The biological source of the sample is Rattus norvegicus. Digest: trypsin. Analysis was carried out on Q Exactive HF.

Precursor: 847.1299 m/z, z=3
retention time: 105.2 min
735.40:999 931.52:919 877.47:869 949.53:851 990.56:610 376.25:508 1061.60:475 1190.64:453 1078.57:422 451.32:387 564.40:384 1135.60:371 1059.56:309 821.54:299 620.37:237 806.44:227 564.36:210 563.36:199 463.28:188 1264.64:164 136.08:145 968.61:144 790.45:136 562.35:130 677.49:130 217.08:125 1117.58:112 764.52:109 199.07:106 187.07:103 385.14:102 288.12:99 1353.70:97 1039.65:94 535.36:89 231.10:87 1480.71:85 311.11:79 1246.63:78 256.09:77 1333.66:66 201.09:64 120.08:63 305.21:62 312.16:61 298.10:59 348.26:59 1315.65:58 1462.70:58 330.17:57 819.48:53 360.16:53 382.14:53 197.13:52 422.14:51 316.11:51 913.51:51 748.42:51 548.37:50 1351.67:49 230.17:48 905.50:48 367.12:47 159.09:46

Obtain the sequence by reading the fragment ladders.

The uncharged mass of the precursor at m/z 847.1299 (3+) is 2538.368 Da.

In the y series, reading runs from the C-terminus and begins at water plus a proton (19.018):
y1 451.32: +432.30 = K(+304.21)
y2 564.40: +113.08 = L/I
y3 677.49: +113.09 = L/I
y4 764.52: +87.03 = S
y5 821.54: +57.02 = G
y6 968.61: +147.07 = F
y7 1039.65: +71.04 = A
Whole peptide (MH+) minus the last y ion: 1499.73 = a stretch of undetermined residues

b ladder as read from the N-terminus, with a proton (1.007) as the base:
b 806.44: +805.43 = a stretch of undetermined residues
b 877.47: +71.03 = A
b 990.56: +113.09 = L/I
b 1061.60: +71.04 = A
b 1190.64: +129.04 = E
b 1353.70: +163.06 = Y

Between the cleavages of b 1353.70 and y 1039.65, by the precursor mass: 147.03 = M(+15.99)

Putting the steps together: <gap 805.43>ALAEYM[Oxidation]AFGSLLK[TMTpro]. This is not a full sequence. L is written for L/I.

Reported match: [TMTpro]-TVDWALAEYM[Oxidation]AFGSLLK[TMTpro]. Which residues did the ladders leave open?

[TMTpro]-TVDW weighs 805.429, for the gap of 805.43.
The whole peptide comes to 2538.369 Da, against 2538.368 measured.

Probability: 0.99
Interpreted peaks:
Imm-F: 120.08
Imm-Y: 136.08
Imm-W: 159.09
cleaved tag: 305.21
internal YM[Oxidation]A: 382.14
y1: 451.32
y2: 564.40
y3: 677.49
y4: 764.52
b4: 806.44
y5: 821.54
b5: 877.47
y6: 968.61
b6: 990.56
y7: 1039.65
b7: 1061.60
b8: 1190.64
b9: 1353.70